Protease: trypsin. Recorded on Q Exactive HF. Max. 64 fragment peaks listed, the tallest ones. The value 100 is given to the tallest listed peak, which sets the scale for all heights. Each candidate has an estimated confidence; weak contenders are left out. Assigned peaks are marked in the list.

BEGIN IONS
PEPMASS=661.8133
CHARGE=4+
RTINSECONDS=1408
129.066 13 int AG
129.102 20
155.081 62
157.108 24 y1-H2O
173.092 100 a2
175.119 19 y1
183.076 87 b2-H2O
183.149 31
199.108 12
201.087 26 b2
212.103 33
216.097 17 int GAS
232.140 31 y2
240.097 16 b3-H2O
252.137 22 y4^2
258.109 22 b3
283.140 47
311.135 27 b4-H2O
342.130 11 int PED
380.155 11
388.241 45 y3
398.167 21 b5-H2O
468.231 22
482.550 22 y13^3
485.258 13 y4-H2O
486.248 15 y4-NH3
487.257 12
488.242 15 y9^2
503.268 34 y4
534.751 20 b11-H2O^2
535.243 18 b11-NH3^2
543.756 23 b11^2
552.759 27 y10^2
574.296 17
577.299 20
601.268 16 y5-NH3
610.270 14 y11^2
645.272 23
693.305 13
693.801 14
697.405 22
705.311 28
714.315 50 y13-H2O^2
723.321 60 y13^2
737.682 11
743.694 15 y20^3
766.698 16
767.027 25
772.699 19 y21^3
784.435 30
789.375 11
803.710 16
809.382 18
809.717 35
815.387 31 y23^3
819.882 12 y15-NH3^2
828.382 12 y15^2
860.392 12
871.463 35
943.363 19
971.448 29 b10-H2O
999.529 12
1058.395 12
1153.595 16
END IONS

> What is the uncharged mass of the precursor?
In daltons, 2643.224, from (m/z − 1.00728) × 4.

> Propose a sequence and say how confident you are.
EAGASSSDRKPIPEDEGGSRDDRGR
P(correct): 0.99
Lower-ranked matches: none in contention

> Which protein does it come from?
Uncharacterized protein (IFM46972_02610, A0A8H3N924, Aspergillus udagawae), residues 97 to 121; number of other genes with the same peptide: 5.